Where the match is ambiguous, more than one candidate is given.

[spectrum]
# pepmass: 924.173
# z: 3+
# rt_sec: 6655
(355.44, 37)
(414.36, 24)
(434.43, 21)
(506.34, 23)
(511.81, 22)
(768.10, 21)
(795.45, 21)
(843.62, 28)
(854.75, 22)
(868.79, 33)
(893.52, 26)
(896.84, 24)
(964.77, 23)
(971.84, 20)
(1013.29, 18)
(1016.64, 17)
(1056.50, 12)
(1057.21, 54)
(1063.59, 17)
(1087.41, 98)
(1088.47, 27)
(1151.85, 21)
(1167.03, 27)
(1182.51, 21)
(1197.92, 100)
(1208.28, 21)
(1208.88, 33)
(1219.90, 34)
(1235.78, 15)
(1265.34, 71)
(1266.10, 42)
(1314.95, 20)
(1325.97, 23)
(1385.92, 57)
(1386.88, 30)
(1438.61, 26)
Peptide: LQLLEPFDKWDGKDLEDLQ[Deamidated]ILIK, tentative, 50%; or LQLLEPFDKWDGKDLEDLQILIK isolated at M+1, doubtful, 20%; or anything else, doubtful, 30%
The 1 Da shift has two readings: isotope or deamidation.
Measured neutral mass: 2769.497 Da
Fragment annotation, taking the likeliest candidate: {"b_3 or y_3-H2O": 355.44, "y_7 or b_14++": 843.62, "b_16++": 964.77, "b_17-H2O++": 1013.29, "y_18++": 1087.41, "y_20++": 1208.88, "y_21++": 1265.34, "y_12 or b_11": 1385.92}

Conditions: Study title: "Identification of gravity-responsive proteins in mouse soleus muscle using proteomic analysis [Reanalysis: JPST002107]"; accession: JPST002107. Sampled organism(s): Mus musculus. Digestion: trypsin. Mass spectrometer: LTQ Orbitrap Elite. Fragmentation method: CID. MS2 resolution: low (0.5 m/z tolerance).